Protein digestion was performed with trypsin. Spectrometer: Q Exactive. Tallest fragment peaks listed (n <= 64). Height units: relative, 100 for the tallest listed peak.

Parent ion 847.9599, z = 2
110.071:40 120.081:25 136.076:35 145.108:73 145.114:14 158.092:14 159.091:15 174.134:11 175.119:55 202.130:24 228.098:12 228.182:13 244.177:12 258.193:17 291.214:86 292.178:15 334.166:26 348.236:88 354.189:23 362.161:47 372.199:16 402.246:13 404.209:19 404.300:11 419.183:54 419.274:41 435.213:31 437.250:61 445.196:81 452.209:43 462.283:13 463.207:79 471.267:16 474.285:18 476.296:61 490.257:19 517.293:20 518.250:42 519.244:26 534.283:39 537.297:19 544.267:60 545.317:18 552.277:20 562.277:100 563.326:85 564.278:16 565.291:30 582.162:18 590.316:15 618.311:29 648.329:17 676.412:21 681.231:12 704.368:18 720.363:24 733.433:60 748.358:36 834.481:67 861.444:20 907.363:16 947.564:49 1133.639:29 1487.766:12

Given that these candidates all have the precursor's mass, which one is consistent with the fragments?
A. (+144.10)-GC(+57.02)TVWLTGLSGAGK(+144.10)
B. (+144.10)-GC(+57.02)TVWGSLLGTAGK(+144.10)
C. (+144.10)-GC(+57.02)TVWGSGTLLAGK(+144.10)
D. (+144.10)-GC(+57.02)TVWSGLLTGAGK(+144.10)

Final answer: A, (+144.10)-GC(+57.02)TVWLTGLSGAGK(+144.10). Ion matches (b and y): 17 for A, 11 for B, 11 for C and 12 for D.

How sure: firm
Peak labels:
- 145.108: intact tag
- 159.091: immonium W
- 174.134: a1
- 202.130: b1
- 291.214: y1
- 334.166: a2
- 348.236: y2
- 362.161: b2
- 402.246: y3-NH3
- 419.274: y3
- 435.213: a3
- 445.196: b3-H2O
- 463.207: b3
- 474.285: y9++
- 476.296: y4
- 534.283: a4
- 544.267: b4-H2O
- 545.317: y5-H2O
- 562.277: b4
- 563.326: y5
- 676.412: y6
- 720.363: a5
- 733.433: y7
- 748.358: b5
- 834.481: y8
- 861.444: b6
- 947.564: y9
- 1133.639: y10